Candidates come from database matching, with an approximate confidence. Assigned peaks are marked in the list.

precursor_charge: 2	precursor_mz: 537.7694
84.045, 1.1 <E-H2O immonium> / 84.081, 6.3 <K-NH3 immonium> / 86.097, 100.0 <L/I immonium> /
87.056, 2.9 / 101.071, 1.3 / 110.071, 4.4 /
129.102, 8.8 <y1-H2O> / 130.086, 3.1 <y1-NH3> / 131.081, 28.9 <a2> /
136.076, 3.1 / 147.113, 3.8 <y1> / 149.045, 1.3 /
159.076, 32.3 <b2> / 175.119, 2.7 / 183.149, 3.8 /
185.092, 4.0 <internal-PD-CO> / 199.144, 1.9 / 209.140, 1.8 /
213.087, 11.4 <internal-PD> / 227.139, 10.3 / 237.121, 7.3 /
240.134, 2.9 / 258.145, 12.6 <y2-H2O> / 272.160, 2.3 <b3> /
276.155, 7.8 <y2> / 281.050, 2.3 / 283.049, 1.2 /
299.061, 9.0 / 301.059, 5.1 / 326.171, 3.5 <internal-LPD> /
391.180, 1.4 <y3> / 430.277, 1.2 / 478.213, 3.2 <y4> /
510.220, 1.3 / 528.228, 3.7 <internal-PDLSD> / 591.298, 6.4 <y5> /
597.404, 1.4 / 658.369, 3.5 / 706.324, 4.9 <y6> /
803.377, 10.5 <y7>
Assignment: SALPDLSDEK [0.99]
PTMs: none | Formula: C45H75N11O19 | Calculated mass: 1073.5241 Da | Bonds covered: 8 of 9 | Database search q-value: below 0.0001 | Protein: Pyruvate dehydrogenase E1 component subunit alpha (pdhA, A0A0B6ALP0) | Location: 39-48 | Precursor neutral mass: 1073.524 Da

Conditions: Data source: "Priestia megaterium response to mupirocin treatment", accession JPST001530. The sample originates from Priestia megaterium NBRC 15308 = ATCC 14581. Sample details: strain: NBRC 15308 (ATCC 14581). Digest: trypsin. Spectra from Q Exactive.